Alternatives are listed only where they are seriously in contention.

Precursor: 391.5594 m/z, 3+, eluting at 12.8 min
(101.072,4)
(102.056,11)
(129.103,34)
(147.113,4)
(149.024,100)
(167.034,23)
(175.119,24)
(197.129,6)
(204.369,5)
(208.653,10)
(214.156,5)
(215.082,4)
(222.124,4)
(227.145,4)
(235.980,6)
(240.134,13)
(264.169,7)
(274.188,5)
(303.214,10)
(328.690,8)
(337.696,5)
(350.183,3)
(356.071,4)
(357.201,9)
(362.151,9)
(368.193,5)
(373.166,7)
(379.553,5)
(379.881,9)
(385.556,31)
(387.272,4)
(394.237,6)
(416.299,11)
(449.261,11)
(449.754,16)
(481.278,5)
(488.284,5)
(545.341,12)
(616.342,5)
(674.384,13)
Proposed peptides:
* EKQIEELKR | 0.99
Theoretical neutral mass: 1171.6561 Da
Mass error: +0.2 ppm
Bond coverage: 6 of 8
Taxon: Homo sapiens
Order taken from the database: E1-Q3
Annotated peaks: 175.119 y1 | 303.214 y2 | 416.299 y3 | 208.653 y3 2+ | 545.341 y4 | 674.384 y5 | 337.696 y5 2+ | 394.237 y6 2+ | 264.169 y4-H2O 2+ | 328.690 y5-H2O 2+ | 449.261 y7-H2O 2+ | 449.754 y7-NH3 2+ | 240.134 b2-H2O | 368.193 b3-H2O | 481.278 b4-H2O | 102.056 a1 | 385.556 parent-H2O 3+ | 101.072 immonium Q

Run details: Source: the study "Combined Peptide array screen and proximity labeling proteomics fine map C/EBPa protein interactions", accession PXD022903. The sample was prepared from Homo sapiens. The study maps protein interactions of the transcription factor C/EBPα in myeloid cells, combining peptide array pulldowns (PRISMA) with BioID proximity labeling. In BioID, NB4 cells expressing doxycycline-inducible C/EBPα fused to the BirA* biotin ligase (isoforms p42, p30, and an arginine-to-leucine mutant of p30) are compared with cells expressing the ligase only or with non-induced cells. Proteins were subjected to digestion with trypsin. Fragmented by HCD.